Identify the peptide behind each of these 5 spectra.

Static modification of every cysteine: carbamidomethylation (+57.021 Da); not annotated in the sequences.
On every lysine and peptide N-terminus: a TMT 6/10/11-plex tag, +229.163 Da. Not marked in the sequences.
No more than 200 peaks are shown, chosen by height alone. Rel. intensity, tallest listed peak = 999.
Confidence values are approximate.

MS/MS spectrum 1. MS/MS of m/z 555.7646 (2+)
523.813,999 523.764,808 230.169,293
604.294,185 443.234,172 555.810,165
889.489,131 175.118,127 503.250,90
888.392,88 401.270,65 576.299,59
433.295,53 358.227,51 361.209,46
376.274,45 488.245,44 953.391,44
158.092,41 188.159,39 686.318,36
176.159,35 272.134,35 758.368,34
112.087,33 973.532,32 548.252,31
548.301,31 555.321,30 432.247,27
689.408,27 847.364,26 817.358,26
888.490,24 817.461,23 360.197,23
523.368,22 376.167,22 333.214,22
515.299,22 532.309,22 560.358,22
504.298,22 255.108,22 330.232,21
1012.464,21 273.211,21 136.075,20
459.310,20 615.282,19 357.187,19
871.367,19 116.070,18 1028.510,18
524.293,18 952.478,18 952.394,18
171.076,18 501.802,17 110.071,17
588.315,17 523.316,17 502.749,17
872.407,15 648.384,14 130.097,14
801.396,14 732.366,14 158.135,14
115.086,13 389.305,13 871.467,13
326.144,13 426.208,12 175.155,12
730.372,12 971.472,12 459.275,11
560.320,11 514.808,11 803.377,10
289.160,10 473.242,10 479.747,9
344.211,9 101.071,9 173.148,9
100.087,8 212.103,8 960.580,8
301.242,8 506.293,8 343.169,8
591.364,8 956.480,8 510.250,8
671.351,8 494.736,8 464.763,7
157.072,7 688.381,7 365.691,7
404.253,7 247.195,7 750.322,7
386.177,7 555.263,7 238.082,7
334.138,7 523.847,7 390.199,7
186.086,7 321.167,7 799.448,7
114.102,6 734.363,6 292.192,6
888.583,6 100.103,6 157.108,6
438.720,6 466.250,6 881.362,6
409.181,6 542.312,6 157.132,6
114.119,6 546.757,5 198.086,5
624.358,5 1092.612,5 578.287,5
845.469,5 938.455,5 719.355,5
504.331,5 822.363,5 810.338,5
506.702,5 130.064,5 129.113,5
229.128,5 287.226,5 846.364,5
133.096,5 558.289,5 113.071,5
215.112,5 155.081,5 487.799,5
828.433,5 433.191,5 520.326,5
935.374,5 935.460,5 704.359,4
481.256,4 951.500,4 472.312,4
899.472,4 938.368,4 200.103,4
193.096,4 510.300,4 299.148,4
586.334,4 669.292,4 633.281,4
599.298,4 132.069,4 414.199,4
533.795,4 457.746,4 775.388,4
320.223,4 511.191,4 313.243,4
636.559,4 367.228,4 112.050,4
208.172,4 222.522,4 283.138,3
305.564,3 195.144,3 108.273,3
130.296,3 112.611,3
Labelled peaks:
mz,ion
175.118,y1+ +R
289.160,y2+ +N
360.197,y3+ +A
750.322,y7+
361.209,b1+ +M
432.247,b2+ +A
604.294,b4+ +GD
822.363,b6+ +M(+15.99)A
157.108,y1-H2O+
158.092,y1-NH3+
272.134,y2-NH3+
343.169,y3-NH3+
443.234,y4-CH4SO+
615.282,y6-CH4SO+
686.318,y7-CH4SO+
758.368,b6-CH4SO+
872.407,b7-CH4SO+
333.214,a1+
404.253,a2+
576.299,a4+
523.764,precursor-CH4SO++
546.757,precursor-H2O++
112.087,imm. R-NH3
129.113,imm. R
230.169,whole tag
Candidate: MAGDM(+15.99)ANR
Reliability: very likely, 90%

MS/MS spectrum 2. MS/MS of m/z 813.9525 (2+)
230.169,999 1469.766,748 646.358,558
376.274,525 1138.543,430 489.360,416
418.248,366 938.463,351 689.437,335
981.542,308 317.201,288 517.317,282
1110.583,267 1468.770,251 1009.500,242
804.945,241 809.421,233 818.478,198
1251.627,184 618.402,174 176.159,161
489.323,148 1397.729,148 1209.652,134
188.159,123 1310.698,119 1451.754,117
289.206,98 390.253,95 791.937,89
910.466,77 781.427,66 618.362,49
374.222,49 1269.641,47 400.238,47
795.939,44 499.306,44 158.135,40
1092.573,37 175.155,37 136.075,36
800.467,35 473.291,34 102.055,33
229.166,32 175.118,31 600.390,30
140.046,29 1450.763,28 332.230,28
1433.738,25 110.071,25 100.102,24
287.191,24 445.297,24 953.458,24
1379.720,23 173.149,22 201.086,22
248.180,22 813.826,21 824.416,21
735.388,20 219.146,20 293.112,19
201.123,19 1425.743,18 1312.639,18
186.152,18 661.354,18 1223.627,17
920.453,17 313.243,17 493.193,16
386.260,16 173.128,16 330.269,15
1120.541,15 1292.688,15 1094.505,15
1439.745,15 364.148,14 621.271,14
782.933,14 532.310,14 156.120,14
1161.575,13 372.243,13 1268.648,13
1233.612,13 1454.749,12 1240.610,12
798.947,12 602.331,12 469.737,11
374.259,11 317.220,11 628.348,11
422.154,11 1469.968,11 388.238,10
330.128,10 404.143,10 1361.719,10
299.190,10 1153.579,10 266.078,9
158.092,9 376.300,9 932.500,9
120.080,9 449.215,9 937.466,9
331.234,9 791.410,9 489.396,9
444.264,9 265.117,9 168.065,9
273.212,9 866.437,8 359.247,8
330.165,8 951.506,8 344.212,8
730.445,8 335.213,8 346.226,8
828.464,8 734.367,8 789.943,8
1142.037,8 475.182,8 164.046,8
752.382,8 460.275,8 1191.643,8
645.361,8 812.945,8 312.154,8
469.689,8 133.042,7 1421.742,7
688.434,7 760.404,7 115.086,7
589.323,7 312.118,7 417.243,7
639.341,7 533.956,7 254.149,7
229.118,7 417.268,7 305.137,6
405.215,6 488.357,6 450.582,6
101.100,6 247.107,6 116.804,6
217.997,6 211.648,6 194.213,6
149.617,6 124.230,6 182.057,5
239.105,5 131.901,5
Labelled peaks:
mz,ion
376.274,y1+ +K
489.360,y2+ +L
618.402,y3+ +E
689.437,y4+ +A
818.478,y5+ +E
981.542,y6+ +Y
1110.583,y7+ +E
1209.652,y8+ +V
1310.698,y9+ +T
317.201,b1+ +S
418.248,b2+ +T
517.317,b3+ +V
646.358,b4+ +E
809.421,b5+ +Y
938.463,b6+ +E
1009.500,b7+ +A
1138.543,b8+ +E
1251.627,b9+ +L
359.247,y1-NH3+
600.390,y3-H2O+
800.467,y5-H2O+
1092.573,y7-H2O+
1191.643,y8-H2O+
1292.688,y9-H2O+
400.238,b2-H2O+
499.306,b3-H2O+
628.348,b4-H2O+
791.410,b5-H2O+
920.453,b6-H2O+
1120.541,b8-H2O+
1233.612,b9-H2O+
289.206,a1+
390.253,a2+
489.323,a3+
618.362,a4+
781.427,a5+
910.466,a6+
1223.627,a9+
804.945,precursor-H2O++
173.128,internal TV-CO
201.086,internal EA
201.123,internal TV
229.118,internal VE
265.117,internal EY-CO
293.112,internal EY
312.118,internal EAE-H2O
312.154,internal TVE-H2O
330.128,internal EAE
330.165,internal TVE
364.148,internal YEA
404.143,internal EYE-H2O
422.154,internal EYE
493.193,internal EYEA
102.055,imm. E
136.075,imm. Y
230.169,whole tag
Candidate: STVEYEAELK
Reliability: near certain, 99%

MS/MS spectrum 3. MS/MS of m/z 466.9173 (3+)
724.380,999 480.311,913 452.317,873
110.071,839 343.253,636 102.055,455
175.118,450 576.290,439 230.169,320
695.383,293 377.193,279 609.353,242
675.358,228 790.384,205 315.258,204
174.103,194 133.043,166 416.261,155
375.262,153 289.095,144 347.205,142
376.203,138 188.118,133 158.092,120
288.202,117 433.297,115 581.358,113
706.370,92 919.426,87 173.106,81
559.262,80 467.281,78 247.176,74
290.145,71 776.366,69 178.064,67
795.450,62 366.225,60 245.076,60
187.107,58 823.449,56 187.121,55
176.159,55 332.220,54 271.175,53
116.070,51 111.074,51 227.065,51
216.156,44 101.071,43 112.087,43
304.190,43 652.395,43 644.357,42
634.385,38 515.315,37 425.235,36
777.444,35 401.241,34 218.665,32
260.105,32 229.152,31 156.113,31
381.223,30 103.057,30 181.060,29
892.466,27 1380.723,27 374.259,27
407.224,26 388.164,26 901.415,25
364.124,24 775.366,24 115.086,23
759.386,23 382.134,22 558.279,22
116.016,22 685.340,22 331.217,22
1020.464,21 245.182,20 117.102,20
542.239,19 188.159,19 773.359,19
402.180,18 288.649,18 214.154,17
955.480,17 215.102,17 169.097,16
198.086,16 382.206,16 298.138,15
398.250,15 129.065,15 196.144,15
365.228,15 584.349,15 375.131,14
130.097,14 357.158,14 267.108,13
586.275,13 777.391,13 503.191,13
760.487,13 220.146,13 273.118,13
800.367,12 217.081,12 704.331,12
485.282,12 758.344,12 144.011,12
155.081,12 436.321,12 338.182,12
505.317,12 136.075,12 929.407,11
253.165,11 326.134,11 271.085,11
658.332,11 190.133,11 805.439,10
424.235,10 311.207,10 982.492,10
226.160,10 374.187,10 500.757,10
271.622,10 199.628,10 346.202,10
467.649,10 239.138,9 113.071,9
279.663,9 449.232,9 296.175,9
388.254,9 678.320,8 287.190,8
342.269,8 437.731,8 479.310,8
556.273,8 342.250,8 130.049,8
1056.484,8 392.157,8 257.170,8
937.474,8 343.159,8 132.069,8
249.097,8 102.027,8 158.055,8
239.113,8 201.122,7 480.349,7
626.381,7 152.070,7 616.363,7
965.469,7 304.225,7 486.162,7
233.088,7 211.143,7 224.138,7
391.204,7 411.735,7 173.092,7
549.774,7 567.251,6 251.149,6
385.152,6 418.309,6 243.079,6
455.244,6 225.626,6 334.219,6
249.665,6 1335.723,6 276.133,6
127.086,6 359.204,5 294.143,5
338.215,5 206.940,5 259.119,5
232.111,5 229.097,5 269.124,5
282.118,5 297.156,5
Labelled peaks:
mz,ion
175.118,y1+ +R
288.202,y2+ +I
416.261,y3+ +Q
576.290,y4+ +C
288.649,y4++
675.358,y5+ +V
338.182,y5++
790.384,y6+ +D
919.426,y7+ +E
1056.484,y8+ +H
343.253,b1+ +L
480.311,b2+ +H
609.353,b3+ +E
724.380,b4+ +D
823.449,b5+ +V
556.273,b7++ +CQ
158.092,y1-NH3+
271.175,y2-NH3+
398.250,y3-H2O+
558.279,y4-H2O+
559.262,y4-NH3+
658.332,y5-NH3+
773.359,y6-NH3+
901.415,y7-H2O+
296.175,b3-H2O++
706.370,b4-H2O+
805.439,b5-H2O+
965.469,b6-H2O+
315.258,a1+
452.317,a2+
581.358,a3+
795.450,a5+
187.107,internal DV-CO
215.102,internal DV
217.081,internal ED-CO
227.065,internal ED-H2O
232.111,internal VC-CO
239.113,internal HE-CO
245.076,internal ED
249.097,internal HE-H2O
260.105,internal VC
267.108,internal HE
289.095,internal CQ
364.124,internal HED-H2O
375.131,internal DVC
382.134,internal HED
388.164,internal VCQ
402.180,internal CQI
503.191,internal DVCQ
101.071,imm. Q
102.055,imm. E
110.071,imm. H
112.087,imm. R-NH3
133.043,imm. C(cam)
230.169,whole tag
103.057,imm. E M+1
111.074,imm. H M+1
Candidate: LHEDVCQIR
Reliability: near certain, 99%

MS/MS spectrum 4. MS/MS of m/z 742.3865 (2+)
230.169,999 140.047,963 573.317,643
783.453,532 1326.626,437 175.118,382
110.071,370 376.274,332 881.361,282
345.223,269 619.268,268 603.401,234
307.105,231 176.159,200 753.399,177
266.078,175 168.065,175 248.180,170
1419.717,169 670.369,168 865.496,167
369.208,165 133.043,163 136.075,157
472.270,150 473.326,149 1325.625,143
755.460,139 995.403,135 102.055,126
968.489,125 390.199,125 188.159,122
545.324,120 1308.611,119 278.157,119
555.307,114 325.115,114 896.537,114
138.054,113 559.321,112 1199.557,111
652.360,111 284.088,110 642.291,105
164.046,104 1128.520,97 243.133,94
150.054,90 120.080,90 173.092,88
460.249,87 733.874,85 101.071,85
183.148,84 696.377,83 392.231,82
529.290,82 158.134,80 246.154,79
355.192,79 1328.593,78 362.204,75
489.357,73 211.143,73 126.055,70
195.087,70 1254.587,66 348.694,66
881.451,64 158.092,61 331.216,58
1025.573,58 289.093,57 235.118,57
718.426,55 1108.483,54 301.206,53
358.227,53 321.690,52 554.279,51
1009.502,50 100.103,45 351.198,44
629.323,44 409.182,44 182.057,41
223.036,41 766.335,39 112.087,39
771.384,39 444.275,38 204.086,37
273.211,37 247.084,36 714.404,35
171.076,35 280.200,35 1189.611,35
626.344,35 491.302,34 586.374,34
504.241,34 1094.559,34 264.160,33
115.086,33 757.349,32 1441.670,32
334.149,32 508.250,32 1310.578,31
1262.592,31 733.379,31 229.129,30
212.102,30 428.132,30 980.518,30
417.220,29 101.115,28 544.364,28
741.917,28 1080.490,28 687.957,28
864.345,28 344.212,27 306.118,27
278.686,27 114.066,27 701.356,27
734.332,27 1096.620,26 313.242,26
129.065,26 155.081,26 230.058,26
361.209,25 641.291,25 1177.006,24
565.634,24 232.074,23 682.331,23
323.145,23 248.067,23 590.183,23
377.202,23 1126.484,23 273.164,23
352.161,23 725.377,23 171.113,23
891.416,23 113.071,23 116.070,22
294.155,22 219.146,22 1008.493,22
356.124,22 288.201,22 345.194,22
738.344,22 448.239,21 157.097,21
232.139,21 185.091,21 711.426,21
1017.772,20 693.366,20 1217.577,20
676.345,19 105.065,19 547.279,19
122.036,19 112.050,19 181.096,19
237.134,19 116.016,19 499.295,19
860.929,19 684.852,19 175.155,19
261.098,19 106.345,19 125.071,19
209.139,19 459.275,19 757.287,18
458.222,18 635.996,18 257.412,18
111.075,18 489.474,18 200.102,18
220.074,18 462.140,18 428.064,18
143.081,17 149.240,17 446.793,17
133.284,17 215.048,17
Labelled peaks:
mz,ion
376.274,y1+ +K
489.357,y2+ +L
603.401,y3+ +N
718.426,y4+ +D
865.496,y5+ +F
980.518,y6+ +D
1094.559,y7+ +N
390.199,b1+ +C
504.241,b2+ +N
619.268,b3+ +D
766.335,b4+ +F
881.361,b5+ +D
995.403,b6+ +N
1108.483,b7+ +L
586.374,y3-NH3+
362.204,a1+
738.344,a4+
1080.490,a7+
733.379,precursor-H2O++
733.874,precursor-NH3++
120.080,imm. F
133.043,imm. C(cam)
230.169,whole tag
Candidate: CNDFDNLK
Reliability: very likely, 90%

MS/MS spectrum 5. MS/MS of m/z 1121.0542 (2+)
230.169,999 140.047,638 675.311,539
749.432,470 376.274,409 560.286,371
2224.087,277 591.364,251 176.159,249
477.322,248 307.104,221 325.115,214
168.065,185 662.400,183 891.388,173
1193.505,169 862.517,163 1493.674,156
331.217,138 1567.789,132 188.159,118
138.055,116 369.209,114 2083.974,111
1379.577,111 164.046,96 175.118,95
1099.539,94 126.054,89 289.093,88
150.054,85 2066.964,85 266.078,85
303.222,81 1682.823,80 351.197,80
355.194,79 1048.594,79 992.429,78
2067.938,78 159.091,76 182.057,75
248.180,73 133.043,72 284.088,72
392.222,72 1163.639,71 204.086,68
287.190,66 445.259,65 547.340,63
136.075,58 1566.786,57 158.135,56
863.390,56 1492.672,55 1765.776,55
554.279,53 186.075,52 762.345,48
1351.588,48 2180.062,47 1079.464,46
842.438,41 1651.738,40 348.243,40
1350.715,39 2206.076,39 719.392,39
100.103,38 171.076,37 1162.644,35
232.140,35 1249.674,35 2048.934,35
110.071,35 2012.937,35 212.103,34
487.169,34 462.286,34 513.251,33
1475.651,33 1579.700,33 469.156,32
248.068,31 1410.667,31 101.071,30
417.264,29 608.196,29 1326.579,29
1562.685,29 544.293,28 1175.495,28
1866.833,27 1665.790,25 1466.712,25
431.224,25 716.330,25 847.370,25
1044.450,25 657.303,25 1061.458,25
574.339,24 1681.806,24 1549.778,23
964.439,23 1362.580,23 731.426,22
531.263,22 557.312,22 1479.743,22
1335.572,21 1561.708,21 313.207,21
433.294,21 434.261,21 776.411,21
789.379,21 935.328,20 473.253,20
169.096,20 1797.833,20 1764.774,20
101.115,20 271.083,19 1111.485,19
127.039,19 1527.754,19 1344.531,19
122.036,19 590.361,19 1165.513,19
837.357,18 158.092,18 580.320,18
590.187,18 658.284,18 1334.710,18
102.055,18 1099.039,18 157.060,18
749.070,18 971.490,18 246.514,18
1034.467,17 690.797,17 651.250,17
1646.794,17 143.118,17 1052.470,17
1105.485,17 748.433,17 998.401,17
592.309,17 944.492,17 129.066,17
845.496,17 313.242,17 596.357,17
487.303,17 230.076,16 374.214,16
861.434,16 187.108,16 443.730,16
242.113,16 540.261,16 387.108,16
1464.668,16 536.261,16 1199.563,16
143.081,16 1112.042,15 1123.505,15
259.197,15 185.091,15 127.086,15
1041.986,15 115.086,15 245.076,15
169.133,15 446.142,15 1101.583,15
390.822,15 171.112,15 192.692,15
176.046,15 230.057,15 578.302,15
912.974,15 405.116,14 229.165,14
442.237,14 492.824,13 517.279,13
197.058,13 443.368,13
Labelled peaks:
mz,ion
376.274,y1+ +K
477.322,y2+ +T
591.364,y3+ +N
662.400,y4+ +A
749.432,y5+ +S
862.517,y6+ +I
1048.594,y7+ +W
1162.644,y8+ +N
1249.674,y9+ +S
1350.715,y10+ +T
1566.786,y12+ +SE
1681.806,y13+ +D
331.217,b1+ +T
445.259,b2+ +N
560.286,b3+ +D
675.311,b4+ +D
762.345,b5+ +S
891.388,b6+ +E
992.429,b7+ +T
1079.464,b8+ +S
1193.505,b9+ +N
1379.577,b10+ +W
1492.672,b11+ +I
1579.700,b12+ +S
1764.774,b14+ +AN
574.339,y3-NH3+
731.426,y5-H2O+
845.496,y6-NH3+
657.303,b4-H2O+
658.284,b4-NH3+
1061.458,b8-H2O+
1175.495,b9-H2O+
1475.651,b11-NH3+
1562.685,b12-NH3+
303.222,a1+
417.264,a2+
863.390,a6+
964.439,a7+
1165.513,a9+
1351.588,a10+
1464.668,a11+
1112.042,precursor-H2O++
102.055,imm. E
159.091,imm. W
230.169,whole tag
Candidate: TNDDSETSNWISANTK
Reliability: near certain, 99%

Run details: Derived from Nematostella vectensis. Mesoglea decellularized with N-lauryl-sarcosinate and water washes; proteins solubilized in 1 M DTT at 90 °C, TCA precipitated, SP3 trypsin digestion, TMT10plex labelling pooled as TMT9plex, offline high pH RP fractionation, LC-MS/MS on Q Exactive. Peptides were produced with trypsin as the protease. Tandem mass spectra were obtained on Q Exactive.